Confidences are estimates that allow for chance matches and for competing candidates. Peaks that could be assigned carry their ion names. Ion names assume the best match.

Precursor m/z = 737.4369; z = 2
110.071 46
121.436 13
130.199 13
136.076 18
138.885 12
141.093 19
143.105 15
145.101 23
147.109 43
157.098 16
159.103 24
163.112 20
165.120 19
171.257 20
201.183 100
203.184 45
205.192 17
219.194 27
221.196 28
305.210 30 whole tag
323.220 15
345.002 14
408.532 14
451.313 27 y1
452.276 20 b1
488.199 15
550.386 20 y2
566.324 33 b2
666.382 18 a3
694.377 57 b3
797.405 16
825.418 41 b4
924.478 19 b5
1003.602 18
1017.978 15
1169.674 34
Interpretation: (itraq8)-FNQMVVK(itraq8) - firm, 98%
Mods: an iTRAQ 8-plex tag on the N-terminus and an iTRAQ 8-plex tag on K7; Theoretical neutral mass: 1472.8635 Da; Order not fixed by the main ion series: none

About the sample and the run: Material from Capra hircus was analysed. Sample details: strain: Anhui white goat; material: ovary; itraq mix: prepubertal and pubertal ovaries. Digestion was done with trypsin. Spectra were acquired on Q Exactive HF.